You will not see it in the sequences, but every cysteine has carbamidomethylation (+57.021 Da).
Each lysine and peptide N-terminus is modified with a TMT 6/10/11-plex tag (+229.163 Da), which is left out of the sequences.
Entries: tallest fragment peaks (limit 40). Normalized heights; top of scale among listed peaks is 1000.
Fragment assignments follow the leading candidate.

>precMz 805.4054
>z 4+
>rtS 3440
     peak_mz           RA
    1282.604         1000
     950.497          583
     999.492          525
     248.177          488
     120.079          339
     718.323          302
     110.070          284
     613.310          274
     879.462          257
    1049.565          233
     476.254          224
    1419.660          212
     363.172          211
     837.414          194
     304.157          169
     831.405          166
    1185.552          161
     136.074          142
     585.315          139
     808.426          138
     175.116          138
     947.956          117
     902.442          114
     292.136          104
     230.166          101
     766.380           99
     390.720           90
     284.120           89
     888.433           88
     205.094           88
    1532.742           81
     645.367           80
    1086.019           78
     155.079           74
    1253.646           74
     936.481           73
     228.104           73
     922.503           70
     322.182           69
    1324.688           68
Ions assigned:
* 1282.604 = y(12)
* 950.497 = b(7)
* 999.492 = y(9)
* 120.079 = imm(F)
* 718.323 = y(6)
* 110.070 = imm(H)
* 613.310 = int PGHALH
* 879.462 = b(6)
* 1049.565 = b(8)
* 476.254 = int PGHAL
* 1419.660 = y(13)
* 363.172 = int APGH
* 304.157 = y(2)
* 831.405 = y(7)
* 1185.552 = y(11)
* 136.074 = imm(Y)
* 808.426 = b(5)
* 175.116 = y(1)
* 947.956 = y(18)++
* 902.442 = y(8)
* 292.136 = int PGH
* 230.166 = cleaved tag
* 284.120 = int PGE
* 205.094 = int FG
* 1532.742 = y(14)
* 645.367 = b(4)
* 155.079 = int PG
* 1253.646 = b(10)
* 922.503 = a(7)
* 322.182 = int HAL
* 1324.688 = b(11)
Match: LSSQYAAVFGAPGHALHPGEPALGEVEER (confidence 99%)
Modifications: only the fixed ones; Elemental formula: C141[13C]4H221N38[15N]O44; Theoretical neutral mass: 3217.6359 Da; Bonds covered: 17 of 28; Observed mass: 3217.592 Da; Residues the ladder does not order: L1-Q4, F9-G10, P12-A15, G19-E20, G24-E27

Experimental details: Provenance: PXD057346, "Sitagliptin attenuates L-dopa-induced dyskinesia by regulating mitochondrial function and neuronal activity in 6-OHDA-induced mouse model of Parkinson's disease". The sample comes from Mus musculus. Recorded for this sample: run type: fraction series; material: striatum; mixed conditions: vehicle + L-dopa and sitagliptin + L-dopa; fraction: fraction 03. Peptides were generated by digestion with trypsin. Instrument = Orbitrap Exploris 240; fragmentation = HCD.